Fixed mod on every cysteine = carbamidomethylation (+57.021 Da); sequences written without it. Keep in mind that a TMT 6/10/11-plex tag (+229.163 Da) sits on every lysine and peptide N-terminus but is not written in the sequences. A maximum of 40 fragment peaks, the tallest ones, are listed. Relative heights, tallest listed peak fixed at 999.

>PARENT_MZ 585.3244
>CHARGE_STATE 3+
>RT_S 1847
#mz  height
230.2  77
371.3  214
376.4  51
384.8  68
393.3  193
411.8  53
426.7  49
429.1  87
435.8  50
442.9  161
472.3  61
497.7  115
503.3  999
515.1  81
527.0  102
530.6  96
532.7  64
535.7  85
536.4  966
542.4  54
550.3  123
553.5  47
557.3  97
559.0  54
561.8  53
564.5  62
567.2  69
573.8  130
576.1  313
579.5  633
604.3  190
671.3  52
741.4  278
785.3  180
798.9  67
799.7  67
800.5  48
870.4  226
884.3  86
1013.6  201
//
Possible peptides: {"AQQNNVEHKVE": "99%"}
PTMs: only the fixed ones | Elemental formula: C69[13C]8H126N20[15N]2O24 | Theoretical neutral mass: 1752.9524 Da | Share of listed intensity explained: 76% | Bonds covered: 9 of 10 | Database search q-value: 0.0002 | Protein match: Small ribosomal subunit protein eS7 (Rps7, P62082) | Precursor neutral mass: 1752.951 Da
Identified fragments:
371.3	y4 2+
393.3	b5 2+
426.7	y5-H2O 2+
429.1	b2
435.8	y5 2+
442.9	b6 2+ or y9 3+
503.3	b9 3+
536.4	b10 3+
542.4	y7 2+
557.3	b3
576.1	b8 2+
579.5	precursor-H2O 3+
604.3	y3
671.3	b4
741.4	y4
785.3	b5
870.4	y5
884.3	b6
1013.6	b7

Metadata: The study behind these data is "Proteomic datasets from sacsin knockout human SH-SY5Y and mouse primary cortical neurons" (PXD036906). Taxonomy: Mus musculus. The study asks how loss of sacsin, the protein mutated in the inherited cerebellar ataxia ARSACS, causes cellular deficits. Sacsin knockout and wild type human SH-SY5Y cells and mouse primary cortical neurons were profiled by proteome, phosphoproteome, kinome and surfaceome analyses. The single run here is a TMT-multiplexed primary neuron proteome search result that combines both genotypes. The proteins had been digested by trypsin. Precursor fragmentation: CID. Expect fragment mass errors of up to 0.5 m/z.